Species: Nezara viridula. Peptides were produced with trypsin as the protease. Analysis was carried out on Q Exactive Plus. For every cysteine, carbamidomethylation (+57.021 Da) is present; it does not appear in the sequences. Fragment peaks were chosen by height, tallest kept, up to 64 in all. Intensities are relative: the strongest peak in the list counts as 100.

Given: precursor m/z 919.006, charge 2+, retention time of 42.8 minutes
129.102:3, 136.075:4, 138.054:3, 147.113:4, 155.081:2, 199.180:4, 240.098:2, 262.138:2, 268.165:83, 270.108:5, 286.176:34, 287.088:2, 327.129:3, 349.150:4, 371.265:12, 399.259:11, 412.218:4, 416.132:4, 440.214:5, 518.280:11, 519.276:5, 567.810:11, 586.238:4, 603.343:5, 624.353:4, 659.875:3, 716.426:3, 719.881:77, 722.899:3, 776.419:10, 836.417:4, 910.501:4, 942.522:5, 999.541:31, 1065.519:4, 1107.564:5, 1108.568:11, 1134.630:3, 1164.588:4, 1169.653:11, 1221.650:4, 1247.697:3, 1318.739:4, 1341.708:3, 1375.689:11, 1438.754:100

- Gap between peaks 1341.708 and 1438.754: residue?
  The observed gap, 97.046, agrees with the residue mass of proline (P), 97.053.

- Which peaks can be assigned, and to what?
  * 147.11 = y1
* 603.34 = y6
* 716.43 = y7
* 942.52 = y9
* 999.54 = y10
* 1169.65 = y12
* 1341.71 = y14
* 1438.75 = y15
* 719.88 = y15++
* 776.42 = y16++
* 286.18 = b3
* 399.26 = b4
* 129.10 = y1-H2O
* 155.08 = b2-H2O
* 268.17 = b3-H2O
* 371.27 = a4
* 910.50 = p-NH3++
* 270.11 = PGD internal
* 327.13 = PGDG internal
* 440.21 = PGDGI internal

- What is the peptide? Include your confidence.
  ATLIPGDGIGPEISAAVQK
Probability: 0.99

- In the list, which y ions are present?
  y1, y6, y7, y9, y10, y12, y14, y15 and y16.

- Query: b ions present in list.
  b3 and b4.